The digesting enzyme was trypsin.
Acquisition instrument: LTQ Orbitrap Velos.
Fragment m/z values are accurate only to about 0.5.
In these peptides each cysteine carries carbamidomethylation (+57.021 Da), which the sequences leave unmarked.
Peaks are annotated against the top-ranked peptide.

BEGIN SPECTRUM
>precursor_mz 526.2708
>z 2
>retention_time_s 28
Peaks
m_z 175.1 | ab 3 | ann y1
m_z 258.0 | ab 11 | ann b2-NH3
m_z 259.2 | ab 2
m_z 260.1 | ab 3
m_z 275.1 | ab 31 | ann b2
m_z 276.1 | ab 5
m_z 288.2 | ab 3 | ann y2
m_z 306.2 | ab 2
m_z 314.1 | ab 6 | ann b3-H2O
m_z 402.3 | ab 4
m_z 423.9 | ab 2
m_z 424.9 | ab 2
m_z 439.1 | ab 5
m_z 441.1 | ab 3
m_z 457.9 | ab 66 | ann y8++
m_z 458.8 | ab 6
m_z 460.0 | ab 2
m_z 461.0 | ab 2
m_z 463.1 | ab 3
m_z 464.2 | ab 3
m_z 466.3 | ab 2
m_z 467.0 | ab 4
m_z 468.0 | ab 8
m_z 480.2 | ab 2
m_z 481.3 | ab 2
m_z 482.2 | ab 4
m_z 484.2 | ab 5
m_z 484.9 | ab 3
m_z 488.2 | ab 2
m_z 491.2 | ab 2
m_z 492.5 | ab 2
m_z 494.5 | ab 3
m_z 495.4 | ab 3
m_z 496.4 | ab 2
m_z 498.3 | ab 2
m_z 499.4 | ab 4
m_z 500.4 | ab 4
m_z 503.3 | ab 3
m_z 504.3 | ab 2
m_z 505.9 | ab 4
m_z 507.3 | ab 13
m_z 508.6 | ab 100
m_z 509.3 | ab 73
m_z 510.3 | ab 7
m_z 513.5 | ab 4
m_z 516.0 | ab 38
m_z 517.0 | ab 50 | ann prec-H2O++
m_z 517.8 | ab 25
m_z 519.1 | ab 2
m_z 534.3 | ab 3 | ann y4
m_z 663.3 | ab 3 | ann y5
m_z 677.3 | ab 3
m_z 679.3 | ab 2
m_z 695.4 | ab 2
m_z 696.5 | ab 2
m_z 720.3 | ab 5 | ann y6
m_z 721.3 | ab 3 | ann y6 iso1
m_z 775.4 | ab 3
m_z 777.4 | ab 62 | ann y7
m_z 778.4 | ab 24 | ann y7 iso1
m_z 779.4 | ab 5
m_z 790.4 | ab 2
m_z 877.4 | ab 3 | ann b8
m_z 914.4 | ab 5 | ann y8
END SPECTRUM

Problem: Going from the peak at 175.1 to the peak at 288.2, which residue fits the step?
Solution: The gap comes to 113.1. The residue that fits is leucine or isoleucine (L/I), residue mass 113.1.

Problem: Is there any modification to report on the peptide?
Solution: No, there is none to report.

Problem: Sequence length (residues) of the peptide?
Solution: 9 residues long.

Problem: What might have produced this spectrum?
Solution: HHGGEFVLR
Probability correct: 99%

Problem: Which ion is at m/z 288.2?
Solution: The ion observed at m/z 288.2 is y2. It represents the last 2 residues (LR), charge 1+.